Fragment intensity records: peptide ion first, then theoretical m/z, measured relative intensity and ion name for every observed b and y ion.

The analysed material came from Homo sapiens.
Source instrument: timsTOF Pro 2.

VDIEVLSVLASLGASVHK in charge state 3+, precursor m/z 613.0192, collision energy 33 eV
284.172	32	y2
383.240	23	y3
435.246	22	y9^2
457.229	32	b4
470.272	26	y4
491.788	38	y10^2
541.309	47	y5
541.322	22	y11^2
556.298	22	b5
584.838	9	y12^2
598.331	49	y6
641.380	39	y13^2
669.382	19	b6
690.914	30	y14^2
711.415	26	y7
755.435	15	y15^2
756.414	29	b7
798.447	95	y8
855.482	16	b8
869.484	100	y9
869.491	80	y17^2
982.568	38	y10
1081.636	36	y11
1126.635	29	b11
1168.668	22	y12
1281.753	27	y13
1380.821	24	y14

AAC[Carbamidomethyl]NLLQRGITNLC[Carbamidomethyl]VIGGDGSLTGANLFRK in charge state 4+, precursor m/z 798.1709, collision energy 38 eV
282.187	28	y4^2
303.112	21	b3
303.214	22	y2
417.155	20	b4
450.282	31	y3
492.756	26	b9^2
530.239	62	b5
549.298	18	b10^2
553.819	38	y10^2
563.366	7	y4
582.330	41	y11^2
599.822	31	b11^2
643.323	9	b6
656.843	34	b12^2
668.354	36	y13^2
677.409	17	y5
696.865	62	y14^2
713.385	38	b13^2
748.446	16	y6
753.407	100	y15^2
771.382	14	b7
802.941	34	y16^2
805.468	16	y7
842.935	24	b15^2
882.957	62	y17^2
899.477	26	b16^2
906.516	34	y8
927.483	14	b8
939.499	45	y18^2
984.504	27	b9
996.520	33	y19^2
1019.600	3	y9
1047.044	22	y20^2
1097.588	14	b10
1103.586	30	y21^2
1106.632	26	y10
1132.097	18	y22^2
1163.653	20	y11
1198.636	3	b11
1274.177	38	y24^2
1278.680	3	y12
1312.679	19	b12
1335.702	9	y13
1392.723	26	y14
1425.763	4	b13
1684.862	9	b15

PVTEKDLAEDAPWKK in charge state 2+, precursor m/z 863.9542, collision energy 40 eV
298.176	41	b3
629.377	51	y5
944.484	100	y8
1169.568	38	b11
1429.732	23	y12
1452.701	67	b13

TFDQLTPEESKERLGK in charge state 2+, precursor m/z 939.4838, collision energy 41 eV
473.319	48	y4
492.209	70	b4
605.293	64	b5
706.341	100	b6
932.436	78	b8
946.532	58	y8
1172.627	77	y10
1273.675	37	y11
1386.759	67	y12
1629.844	7	y14

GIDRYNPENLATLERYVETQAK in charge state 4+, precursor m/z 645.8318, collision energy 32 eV
360.177	32	b6^2
408.704	54	b7^2
473.225	46	b8^2
530.246	49	b9^2
562.291	56	y9^2
576.299	27	y5
586.788	48	b10^2
605.304	15	b5
618.833	36	y10^2
669.357	53	y11^2
675.367	22	y6
704.875	100	y12^2
719.347	49	b6
761.417	31	y13^2
818.439	55	y14^2
931.486	68	y16^2
945.442	26	b8
1059.485	15	b9
1123.574	27	y9
1172.569	19	b10
1243.607	46	b11
1337.706	3	y11

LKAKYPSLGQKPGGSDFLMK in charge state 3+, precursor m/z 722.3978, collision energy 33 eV
242.186	88	b2
441.318	61	b4
604.382	73	b5
607.866	100	b11^2
656.393	29	b12^2
701.434	45	b6
713.414	79	b14^2
862.937	64	y16^2
926.985	83	y17^2
951.460	27	y9
962.503	64	y18^2
1026.551	65	y19^2
1079.555	24	y10
1214.726	37	b11

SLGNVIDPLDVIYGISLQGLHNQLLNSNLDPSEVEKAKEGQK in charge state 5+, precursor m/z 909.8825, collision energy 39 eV
258.145	45	b3
332.193	35	y3
372.188	49	b4
461.235	24	y4
471.256	76	b5
584.340	66	b6
660.367	44	y6
665.354	100	y12^2
699.367	26	b7
722.868	44	y13^2
779.410	52	y14^2
788.462	16	y7
796.420	43	b8
836.431	49	y15^2
879.947	83	y16^2
909.504	25	b9
917.505	35	y8
936.969	53	y17^2
993.511	63	y18^2
1016.573	27	y9
1024.531	53	b10
1050.053	3	y19^2
1103.099	30	b21^2
1123.599	67	b11
1171.103	21	y21^2
1224.150	30	b23^2
1236.683	50	b12
1239.633	53	y22^2
1280.692	31	b24^2
1324.686	36	y24^2
1329.701	27	y12
1337.234	27	b25^2
1399.747	8	b13
1444.728	21	y13
1456.768	11	b14
1488.773	36	y27^2
1557.812	19	y14

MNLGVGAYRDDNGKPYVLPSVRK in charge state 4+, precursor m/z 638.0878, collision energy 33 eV
246.091	100	b2
359.175	31	b3
402.282	45	y3
416.196	41	b4
515.265	45	b5
529.821	90	y9^2
572.286	35	b6
586.367	100	y5
643.323	54	b7
679.401	73	y12^2
699.451	83	y6
736.915	58	y13^2
798.520	76	y7
954.010	18	y16^2
961.583	31	y8
1058.636	48	y9
1067.574	44	y19^2
1077.515	10	b10

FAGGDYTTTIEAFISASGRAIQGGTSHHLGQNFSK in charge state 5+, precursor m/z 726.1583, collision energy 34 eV
191.110	34	y3^2
219.113	38	b2
234.145	45	y2
276.134	35	b3
312.161	31	y5^2
381.213	32	y3
448.183	70	b5
465.743	58	y8^2
495.256	15	y4
534.273	73	y9^2
577.789	51	y10^2
611.246	23	b6
656.823	47	y12^2
680.336	76	y6
685.334	38	y13^2
712.294	36	b7
749.363	57	y14^2
793.420	28	y7
813.341	46	b8
841.424	33	y16^2
914.389	83	b9
930.479	6	y8
947.985	77	y18^2
973.468	11	b19^2
991.501	100	y19^2
1008.987	35	b20^2
1027.020	38	y20^2
1027.473	37	b10
1067.538	52	y9
1070.536	58	y21^2
1127.078	34	y22^2
1129.558	46	b22^2
1154.570	20	y10
1156.516	71	b11
1200.612	29	y23^2
1227.553	19	b12
1236.130	49	y24^2
1300.652	35	y25^2
1369.661	22	y13
1374.621	29	b13
1458.242	4	y28^2

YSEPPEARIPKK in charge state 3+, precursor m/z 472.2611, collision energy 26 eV
251.103	62	b2
275.208	45	y2
380.145	49	b3
469.793	98	y8^2
485.345	49	y4
518.319	100	y9^2
582.840	43	y10^2
626.356	72	y11^2
641.446	57	y5
703.293	24	b6
712.483	52	y6
841.525	35	y7
938.578	40	y8
1035.631	20	y9

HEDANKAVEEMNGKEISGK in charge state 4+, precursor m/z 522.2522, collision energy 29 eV
204.134	50	y2
267.109	59	b2
291.166	50	y3
359.708	36	y7^2
382.136	45	b3
383.678	75	b7^2
404.250	38	y4
433.212	54	b8^2
453.173	56	b4
482.250	56	y9^2
533.293	63	y5
546.771	100	y10^2
562.254	71	b10^2
567.216	20	b5
611.293	21	y11^2
627.775	35	b11^2
660.827	21	y12^2
661.388	16	y6
695.311	63	b6
696.345	24	y13^2
713.307	36	b13^2
718.409	91	y7
766.348	34	b7
817.414	37	y15^2
832.452	54	y8
865.416	26	b8
963.493	22	y9
994.459	34	b9
1092.535	29	y10
1221.578	19	y11